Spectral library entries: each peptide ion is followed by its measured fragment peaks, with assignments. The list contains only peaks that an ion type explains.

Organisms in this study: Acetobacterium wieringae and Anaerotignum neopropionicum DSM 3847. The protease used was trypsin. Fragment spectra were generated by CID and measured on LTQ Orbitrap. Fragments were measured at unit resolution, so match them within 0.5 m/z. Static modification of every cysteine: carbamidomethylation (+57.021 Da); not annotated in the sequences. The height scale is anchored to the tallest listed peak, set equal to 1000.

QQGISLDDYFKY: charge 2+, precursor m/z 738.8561
```
297.2   20 b(3)-NH3
310.2   45 y(2)
457.2   28 y(3)
724.4   26 b(7)-H2O
729.9   1000 parent-H2O^2
850.3   82 y(6)
1003.4   64 b(9)-NH3
1050.4   272 y(8)
1149.4   84 b(10)-H2O
1150.2   117 b(10)-NH3
1167.5   44 b(10)
1220.5   70 y(10)
1277.6   30 b(11)-H2O
```
Reliability: near certain